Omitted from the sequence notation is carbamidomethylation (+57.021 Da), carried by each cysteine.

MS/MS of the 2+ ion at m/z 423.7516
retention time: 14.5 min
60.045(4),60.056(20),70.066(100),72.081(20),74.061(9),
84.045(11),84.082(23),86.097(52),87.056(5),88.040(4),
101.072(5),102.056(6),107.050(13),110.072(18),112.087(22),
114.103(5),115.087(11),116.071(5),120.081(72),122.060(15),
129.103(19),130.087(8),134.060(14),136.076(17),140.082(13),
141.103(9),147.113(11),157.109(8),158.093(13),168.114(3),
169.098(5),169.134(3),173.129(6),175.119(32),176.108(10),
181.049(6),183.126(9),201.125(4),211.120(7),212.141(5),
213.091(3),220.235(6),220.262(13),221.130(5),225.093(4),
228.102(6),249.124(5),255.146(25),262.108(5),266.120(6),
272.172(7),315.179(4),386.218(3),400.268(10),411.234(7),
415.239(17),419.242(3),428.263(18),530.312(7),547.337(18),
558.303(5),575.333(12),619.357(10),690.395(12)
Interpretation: RASLFPR
Estimated confidence: very high
Alternatives: n/a
PTMs: none
Theoretical neutral mass: 845.4872 Da
Mass error: +1.7 ppm
Explained intensity: 56%
Bond coverage: 6 of 6
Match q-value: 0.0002
Measured neutral mass: 845.489 Da
Stretches of unproven order: none
Fragment annotation:
y1 +R: 175.119
y2 +P: 272.172
y3 +F: 419.242
y5 +SL: 619.357
y6 +A: 690.395
b3 +RAS: 315.179
b4 +L: 428.263
b5 +F: 575.333
y1-18: 157.109
y1-17: 158.093
y2-17: 255.146
b2-17: 211.120
b4-17: 411.234
b5-17: 558.303
a4: 400.268
a5: 547.337
precursor-17^2+: 415.239
SL-28 internal: 173.129
SL internal: 201.125
imm S: 60.045
imm P: 70.066
imm L/I: 86.097
imm R-17: 112.087
imm F: 120.081

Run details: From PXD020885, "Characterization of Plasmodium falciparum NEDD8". The sample material stems from Saccharomyces cerevisiae. Experimental condition: strain: BY4741; material: anti-HA immunoprecipitate of cell lysate; genotype: rub1 deletion expressing HA-tagged P. falciparum NEDD8; treatment: anti-HA immunoprecipitation; medium: YPD; extract: in-gel tryptic digest. Digestion protease: trypsin. Setup: Q Exactive HF, HCD.